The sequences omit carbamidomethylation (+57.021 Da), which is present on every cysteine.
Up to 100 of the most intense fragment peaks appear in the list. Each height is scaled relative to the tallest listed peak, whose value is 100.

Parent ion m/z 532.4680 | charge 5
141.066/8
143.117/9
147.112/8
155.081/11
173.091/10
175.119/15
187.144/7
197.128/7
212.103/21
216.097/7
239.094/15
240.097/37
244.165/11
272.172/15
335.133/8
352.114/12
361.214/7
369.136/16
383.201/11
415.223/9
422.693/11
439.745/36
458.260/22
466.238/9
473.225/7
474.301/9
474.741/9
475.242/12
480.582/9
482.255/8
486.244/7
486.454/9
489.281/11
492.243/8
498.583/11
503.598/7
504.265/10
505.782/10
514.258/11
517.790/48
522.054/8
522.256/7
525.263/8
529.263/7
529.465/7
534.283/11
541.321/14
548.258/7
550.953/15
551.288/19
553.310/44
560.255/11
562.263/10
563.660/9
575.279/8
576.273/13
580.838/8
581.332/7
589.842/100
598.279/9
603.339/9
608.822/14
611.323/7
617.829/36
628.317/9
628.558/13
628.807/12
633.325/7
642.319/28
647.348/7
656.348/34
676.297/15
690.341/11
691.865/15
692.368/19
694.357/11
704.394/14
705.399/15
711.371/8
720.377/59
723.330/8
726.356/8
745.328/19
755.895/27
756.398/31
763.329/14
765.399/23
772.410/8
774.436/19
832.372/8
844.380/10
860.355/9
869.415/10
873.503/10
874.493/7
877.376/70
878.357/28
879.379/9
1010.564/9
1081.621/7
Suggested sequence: ERFENSNIGTAGASDVHVTSKPVDK
Confidence: 99%
Other possibilities: -
Molecular formula: C112H180N34O41
Theoretical neutral mass: 2657.3045 Da
Explained intensity: 29%
Bonds covered: 13 of 24
From protein: A-kinase anchor protein 13 (AKAP13, Q12802)
What each peak is: 877.376: b7; 720.377: y14^2; 656.348: y12^2; 756.398: y15^2 iso1; 755.895: y15^2; 458.260: y4; 774.436: y7; 745.328: b6-H2O; 692.368: y13^2 iso1; 676.297: b5; 691.865: y13^2; 763.329: b6; 562.263: b4; 873.503: y8; 504.265: y15^3; 505.782: y9^2; 860.355: b7-NH3; 1010.564: y9; 480.582: y14^3; 147.112: y1; 711.371: y14-H2O^2; 216.097: int. GAS; 647.348: y12-H2O^2

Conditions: Sample origin: Homo sapiens. Sample conditions: strain: NB4; material: cells; medium: RPMI-1640; method: label-free nanoLC-MS/MS, Q Exactive, Top10 HCD. Cleaved with trypsin. The experiment used HCD for fragmentation.